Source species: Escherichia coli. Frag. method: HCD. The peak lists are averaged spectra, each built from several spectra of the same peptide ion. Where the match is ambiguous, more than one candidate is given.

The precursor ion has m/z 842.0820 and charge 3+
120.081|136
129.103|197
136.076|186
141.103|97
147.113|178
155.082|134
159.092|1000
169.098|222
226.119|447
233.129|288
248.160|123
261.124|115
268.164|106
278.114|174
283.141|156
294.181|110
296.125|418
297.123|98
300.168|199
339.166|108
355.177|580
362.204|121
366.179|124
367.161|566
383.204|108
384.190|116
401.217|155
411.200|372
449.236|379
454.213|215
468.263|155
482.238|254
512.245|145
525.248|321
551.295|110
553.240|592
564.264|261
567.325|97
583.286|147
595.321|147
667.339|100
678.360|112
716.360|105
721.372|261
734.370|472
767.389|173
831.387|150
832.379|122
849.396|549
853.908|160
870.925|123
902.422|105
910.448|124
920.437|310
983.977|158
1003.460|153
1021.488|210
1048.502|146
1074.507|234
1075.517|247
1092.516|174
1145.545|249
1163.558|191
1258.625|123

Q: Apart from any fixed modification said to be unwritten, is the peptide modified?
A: Yes - cyclisation to pyroglutamate on Q1 and deamidation on N18.

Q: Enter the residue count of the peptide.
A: 25 amino acid residues.

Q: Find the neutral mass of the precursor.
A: 2523.224 Da, obtained as 3 × (m/z − 1.00728).

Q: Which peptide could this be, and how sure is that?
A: Q(pyro)SPAWLTPQGQALAATAN(deam)GIDSNTK
Chance of being right: 0.99

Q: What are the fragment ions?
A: 129.103 y1-H2O, 141.103 internal-PA-CO, 147.113 y1, 159.092 imm W, 169.098 internal-PA, 226.119 internal-PQ, 248.160 y2, 278.114 b3-H2O, 283.141 internal-PQG, 296.125 b3, 297.123 b3 M+1, 300.168 internal-WL, 339.166 a4, 355.177 internal-PAW, 362.204 y3, 367.161 b4, 383.204 internal-WLT-H2O, 384.190 internal-TPQG, 401.217 internal-WLT, 411.200 internal-PQGQ, 449.236 y4, 468.263 internal-PAWL, 482.238 internal-PQGQA, 525.248 a5, 553.240 b5, 564.264 y5, 595.321 internal-PQGQAL, 716.360 y7-H2O, 734.370 y7, 831.387 y8-H2O, 832.379 y8-NH3, 849.396 y8, 870.925 y18-NH3^2, 902.422 y9-H2O, 920.437 y9, 1003.460 y10-H2O, 1021.488 y10, 1074.507 y11-H2O, 1075.517 y11-H2O M+1, 1092.516 y11, 1145.545 y12-H2O, 1163.558 y12, 1258.625 y13-H2O

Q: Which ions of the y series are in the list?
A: y1, y2, y3, y4, y5, y7, y8, y9, y10, y11 and y12.

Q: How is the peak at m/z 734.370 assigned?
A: Ion y7 is the peak at m/z 734.370: the last 7 residues (GIDSNTK), charge 1+.